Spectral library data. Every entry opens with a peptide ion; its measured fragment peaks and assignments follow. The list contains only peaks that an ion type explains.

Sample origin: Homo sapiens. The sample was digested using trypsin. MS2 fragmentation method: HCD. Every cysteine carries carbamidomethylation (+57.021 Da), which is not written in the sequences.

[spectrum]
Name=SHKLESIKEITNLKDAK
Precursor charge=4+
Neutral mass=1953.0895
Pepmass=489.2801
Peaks
102.055	8 <Imm-E>
110.071	35 <Imm-H>
129.102	100 <y1-H2O>
130.086	12 <y1-NH3>
147.112	14 <y1>
167.093	3 <y3++>
197.103	7 <a2>
197.128	5 <internal-IT-H2O>
200.139	6 <y2-H2O>
201.123	5 <y2-NH3>
207.087	2 <b2-H2O>
215.138	7 <internal-IT>
216.097	2 <internal-TN>
218.150	24 <y2>
225.098	31 <b2>
242.185	3 <internal-KL>
243.134	2 <internal-LE>
244.129	2 <internal-KD>
266.160	2 <internal-HK>
333.176	10 <y3>
353.191	2 <b3>
443.257	2 <y4-H2O>
461.274	9 <y4>
466.278	2 <b4>
526.788	2 <b9++>
571.338	2 <y10-H2O++>
574.353	2 <y5>
580.335	3 <y10++>
595.322	2 <b5>
682.356	2 <b6>
688.396	3 <y6>
777.431	2 <b7-H2O>
789.436	6 <y7>
795.434	4 <b7>
Assignment confidence: confident, 99%